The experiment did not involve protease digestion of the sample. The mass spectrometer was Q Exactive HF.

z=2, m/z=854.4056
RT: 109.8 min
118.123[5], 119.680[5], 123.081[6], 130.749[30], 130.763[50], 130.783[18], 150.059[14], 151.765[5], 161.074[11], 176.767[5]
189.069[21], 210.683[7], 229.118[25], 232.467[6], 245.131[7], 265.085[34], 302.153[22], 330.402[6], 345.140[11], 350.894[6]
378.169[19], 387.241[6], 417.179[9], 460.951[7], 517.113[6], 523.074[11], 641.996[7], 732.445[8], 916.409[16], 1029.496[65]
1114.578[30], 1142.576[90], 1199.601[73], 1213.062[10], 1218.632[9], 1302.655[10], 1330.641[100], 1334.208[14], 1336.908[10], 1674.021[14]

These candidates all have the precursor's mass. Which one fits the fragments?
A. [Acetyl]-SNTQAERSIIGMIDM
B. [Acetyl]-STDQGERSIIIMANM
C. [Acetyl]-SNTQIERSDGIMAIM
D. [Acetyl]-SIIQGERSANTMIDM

The answer is A.

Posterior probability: 98%
Identified fragments: y1 at 150.059, internal-GM-CO at 161.074, internal-GM at 189.069, internal-ID at 229.118, internal-MI at 245.131, y2 at 265.085, internal-IGM at 302.153, b3 at 345.140, y3 at 378.169, internal-GMID at 417.179, b8 at 916.409, b9 at 1029.496, a10 at 1114.578, b10 at 1142.576, b11 at 1199.601, a12 at 1302.655, b12 at 1330.641